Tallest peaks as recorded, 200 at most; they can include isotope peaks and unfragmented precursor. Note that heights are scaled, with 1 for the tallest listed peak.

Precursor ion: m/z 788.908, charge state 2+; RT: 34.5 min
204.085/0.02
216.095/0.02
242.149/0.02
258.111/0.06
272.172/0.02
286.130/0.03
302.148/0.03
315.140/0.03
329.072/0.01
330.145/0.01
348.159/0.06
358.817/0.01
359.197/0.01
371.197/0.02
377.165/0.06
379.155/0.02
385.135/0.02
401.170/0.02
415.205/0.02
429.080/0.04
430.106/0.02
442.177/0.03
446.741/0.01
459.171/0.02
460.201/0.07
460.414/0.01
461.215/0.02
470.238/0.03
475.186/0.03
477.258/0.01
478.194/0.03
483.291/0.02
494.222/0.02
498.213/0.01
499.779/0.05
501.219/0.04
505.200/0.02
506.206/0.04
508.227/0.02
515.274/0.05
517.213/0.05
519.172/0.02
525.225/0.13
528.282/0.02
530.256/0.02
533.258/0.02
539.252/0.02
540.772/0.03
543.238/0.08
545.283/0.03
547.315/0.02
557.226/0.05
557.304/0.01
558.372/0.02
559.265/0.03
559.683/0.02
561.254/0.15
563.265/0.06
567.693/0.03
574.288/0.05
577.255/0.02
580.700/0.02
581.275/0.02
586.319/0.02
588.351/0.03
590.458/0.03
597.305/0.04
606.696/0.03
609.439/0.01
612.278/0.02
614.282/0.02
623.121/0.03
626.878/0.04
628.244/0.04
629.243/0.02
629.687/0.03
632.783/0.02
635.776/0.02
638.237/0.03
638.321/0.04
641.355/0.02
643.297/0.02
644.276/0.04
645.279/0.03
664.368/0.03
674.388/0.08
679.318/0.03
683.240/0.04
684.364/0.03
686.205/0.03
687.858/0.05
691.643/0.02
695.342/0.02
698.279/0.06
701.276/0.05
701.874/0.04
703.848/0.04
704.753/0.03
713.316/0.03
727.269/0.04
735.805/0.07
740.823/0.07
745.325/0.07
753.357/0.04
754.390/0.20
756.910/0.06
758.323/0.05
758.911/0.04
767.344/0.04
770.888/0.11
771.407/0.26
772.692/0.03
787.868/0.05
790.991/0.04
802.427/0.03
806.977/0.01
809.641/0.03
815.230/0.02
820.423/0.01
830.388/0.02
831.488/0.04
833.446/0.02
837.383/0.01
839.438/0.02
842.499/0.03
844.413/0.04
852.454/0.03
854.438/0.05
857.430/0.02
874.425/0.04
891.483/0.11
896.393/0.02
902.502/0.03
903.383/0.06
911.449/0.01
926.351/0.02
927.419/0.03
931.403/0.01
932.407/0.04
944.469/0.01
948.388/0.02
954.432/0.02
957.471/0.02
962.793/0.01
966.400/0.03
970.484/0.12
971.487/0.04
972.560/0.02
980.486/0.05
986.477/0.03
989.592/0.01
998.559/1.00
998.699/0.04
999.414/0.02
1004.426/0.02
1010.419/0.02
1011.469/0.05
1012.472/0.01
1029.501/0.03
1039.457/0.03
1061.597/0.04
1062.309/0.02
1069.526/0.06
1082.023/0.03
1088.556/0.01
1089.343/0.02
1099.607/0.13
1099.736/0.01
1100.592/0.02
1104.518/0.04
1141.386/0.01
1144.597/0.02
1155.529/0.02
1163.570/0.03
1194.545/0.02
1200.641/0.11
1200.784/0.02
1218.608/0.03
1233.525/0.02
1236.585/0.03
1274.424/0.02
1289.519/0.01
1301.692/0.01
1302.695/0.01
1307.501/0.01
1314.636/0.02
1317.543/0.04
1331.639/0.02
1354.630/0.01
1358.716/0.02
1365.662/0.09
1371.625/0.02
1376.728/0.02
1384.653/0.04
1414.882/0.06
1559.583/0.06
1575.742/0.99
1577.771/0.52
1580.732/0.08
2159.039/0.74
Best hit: SSTTTTPVQSGANVVK
Probability: 90%
Also possible: none
Molecular formula: C65H113N19O26
Calculated mass: 1575.8104 Da
Explained intensity: 18%
Cleavages seen: 8 of 15
Protein: Transcription factor Sp2 (SP2, Q02086)
Measured neutral mass: 1575.801 Da
Residues whose order the peaks leave open: P7-V8, S10-V14, V15-K16
Annotated peaks: 998.559 y10, 561.254 b6-18, 1099.607 y11, 1200.641 y12, 674.388 y7, 460.201 b5-18, 258.111 b3-18, 377.165 b4, 499.779 y10^2, 701.874 y14^2, 802.427 y8, 1029.501 b11-18, 216.095 SGA internal, 1331.639 b14, 1301.692 y13, 1302.695 y13+i

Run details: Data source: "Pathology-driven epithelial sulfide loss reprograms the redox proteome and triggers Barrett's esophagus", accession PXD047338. Sample: Homo sapiens. The sample: material: esophageal biopsy. Protein cleavage by trypsin. The mass spectrometer was timsTOF Pro 2.